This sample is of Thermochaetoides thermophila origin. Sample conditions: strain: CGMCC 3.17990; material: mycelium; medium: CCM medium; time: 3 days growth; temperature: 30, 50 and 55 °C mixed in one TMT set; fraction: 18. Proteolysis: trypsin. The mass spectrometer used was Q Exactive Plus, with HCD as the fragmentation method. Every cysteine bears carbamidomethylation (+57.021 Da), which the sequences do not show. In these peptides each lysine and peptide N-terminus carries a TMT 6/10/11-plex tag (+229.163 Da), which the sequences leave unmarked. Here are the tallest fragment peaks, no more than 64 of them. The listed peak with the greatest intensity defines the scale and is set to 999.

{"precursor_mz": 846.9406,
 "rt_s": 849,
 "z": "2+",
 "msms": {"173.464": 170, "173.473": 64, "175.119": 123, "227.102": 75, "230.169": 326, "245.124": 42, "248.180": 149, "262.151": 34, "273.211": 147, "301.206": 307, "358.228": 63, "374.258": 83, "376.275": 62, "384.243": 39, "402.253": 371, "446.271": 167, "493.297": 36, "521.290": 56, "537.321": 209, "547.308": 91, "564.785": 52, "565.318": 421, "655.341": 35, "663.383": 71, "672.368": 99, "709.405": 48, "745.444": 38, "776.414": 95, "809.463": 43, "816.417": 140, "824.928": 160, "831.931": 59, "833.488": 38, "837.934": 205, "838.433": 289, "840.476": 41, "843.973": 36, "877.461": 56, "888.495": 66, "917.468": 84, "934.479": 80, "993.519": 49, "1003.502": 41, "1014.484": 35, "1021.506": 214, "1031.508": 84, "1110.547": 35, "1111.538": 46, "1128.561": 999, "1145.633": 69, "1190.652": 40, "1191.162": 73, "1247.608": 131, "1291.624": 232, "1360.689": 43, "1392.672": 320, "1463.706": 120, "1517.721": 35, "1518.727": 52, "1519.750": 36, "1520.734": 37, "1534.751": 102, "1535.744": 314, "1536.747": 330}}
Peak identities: 175.12 = y(1), 227.10 = int. PE, 230.17 = intact tag, 245.12 = y(2)-NH3, 262.15 = y(2), 273.21 = a(1), 301.21 = b(1), 374.26 = a(2), 384.24 = b(2)-H2O, 402.25 = b(2), 446.27 = y(4), 537.32 = a(3), 547.31 = b(3)-H2O, 564.79 = y(11)^2, 565.32 = b(3), 655.34 = y(6)-NH3, 672.37 = y(6), 776.41 = b(5), 816.42 = y(8), 837.93 = prec-H2O^2, 838.43 = prec-NH3^2, 877.46 = b(6), 917.47 = y(9), 934.48 = b(7), 993.52 = a(8), 1003.50 = b(8)-H2O, 1014.48 = y(10)-NH3, 1021.51 = b(8), 1031.51 = y(10), 1110.55 = y(11)-H2O, 1111.54 = y(11)-NH3, 1128.56 = y(11), 1247.61 = b(10), 1291.62 = y(12), 1360.69 = b(11), 1392.67 = y(13)
Ranking:
1. ATYPNTGSPELASR: near certain
Explained intensity: 71%
Bond coverage: 12 of 13
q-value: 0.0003
Protein's organism: Chaetomium thermophilum
Precursor neutral mass: 1691.867 Da